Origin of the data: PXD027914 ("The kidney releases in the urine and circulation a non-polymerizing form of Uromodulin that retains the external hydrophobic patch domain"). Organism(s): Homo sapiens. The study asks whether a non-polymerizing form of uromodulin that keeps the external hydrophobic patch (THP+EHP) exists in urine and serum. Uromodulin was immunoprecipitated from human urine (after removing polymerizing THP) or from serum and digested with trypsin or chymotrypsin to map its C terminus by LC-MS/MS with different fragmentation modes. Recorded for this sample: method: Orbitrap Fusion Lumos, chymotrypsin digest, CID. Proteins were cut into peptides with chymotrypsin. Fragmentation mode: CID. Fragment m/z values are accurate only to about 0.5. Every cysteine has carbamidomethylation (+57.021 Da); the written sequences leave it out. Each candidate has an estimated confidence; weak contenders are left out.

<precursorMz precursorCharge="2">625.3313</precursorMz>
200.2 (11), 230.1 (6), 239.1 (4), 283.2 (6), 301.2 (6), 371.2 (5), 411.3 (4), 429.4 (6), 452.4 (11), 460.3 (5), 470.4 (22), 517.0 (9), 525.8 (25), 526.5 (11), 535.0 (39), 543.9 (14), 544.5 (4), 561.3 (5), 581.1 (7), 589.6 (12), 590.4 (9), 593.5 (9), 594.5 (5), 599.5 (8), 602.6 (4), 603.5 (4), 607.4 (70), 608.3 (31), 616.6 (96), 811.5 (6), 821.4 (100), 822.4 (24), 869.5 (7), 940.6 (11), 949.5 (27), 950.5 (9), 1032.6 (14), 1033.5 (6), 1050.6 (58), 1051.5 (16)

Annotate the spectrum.
y6 = 821.4, y7 +K = 949.5, y8 +T = 1050.6, y8^2+ = 525.8, b2 +AK = 200.2, b3 +T = 301.2, b4 +K = 429.4, b5 +P = 526.5, b7 +RE = 811.5, b8 +E = 940.6, b9^2+ +Q = 535.0, y8-H2O = 1032.6, y8-H2O^2+ = 517.0, b3-H2O = 283.2, precursor-H2O^2+ = 616.6, y6 isotope = 822.4, y7 isotope = 950.5, y8 isotope = 1051.5

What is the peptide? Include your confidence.
AKTKPREEQY [secure, 99%]

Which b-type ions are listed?
b2, b3, b4, b5, b7, b8 and b9.